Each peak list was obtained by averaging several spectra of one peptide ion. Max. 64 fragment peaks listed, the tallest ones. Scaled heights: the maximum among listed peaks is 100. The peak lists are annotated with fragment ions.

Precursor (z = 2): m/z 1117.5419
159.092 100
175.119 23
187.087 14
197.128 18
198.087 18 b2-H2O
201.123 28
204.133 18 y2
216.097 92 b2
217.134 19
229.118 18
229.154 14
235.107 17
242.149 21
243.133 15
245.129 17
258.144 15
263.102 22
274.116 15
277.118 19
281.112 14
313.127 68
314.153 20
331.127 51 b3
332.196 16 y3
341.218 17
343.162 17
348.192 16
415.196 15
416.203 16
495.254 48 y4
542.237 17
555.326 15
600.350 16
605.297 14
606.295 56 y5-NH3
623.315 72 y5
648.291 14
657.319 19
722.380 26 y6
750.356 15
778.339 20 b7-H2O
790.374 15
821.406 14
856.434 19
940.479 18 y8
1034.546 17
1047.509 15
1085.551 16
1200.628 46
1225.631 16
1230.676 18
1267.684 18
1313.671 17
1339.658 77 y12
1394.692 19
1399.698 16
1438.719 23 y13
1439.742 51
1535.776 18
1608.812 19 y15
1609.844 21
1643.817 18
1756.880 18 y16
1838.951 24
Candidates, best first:
#1 NTDFF[+0.9840]GLVDGLNFAVQYQGK (0.99)
Elemental formula: C103H148N24O32
Calculated mass: 2233.0691 Da
Share of listed intensity explained: 35%
Bonds covered: 12 of 19
Source protein: Outer membrane porin C (ompC, P06996)
Position in protein: 154-173
Protein's organism: Escherichia coli

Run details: The origin of the sample is Escherichia coli. The data were collected using HCD fragmentation.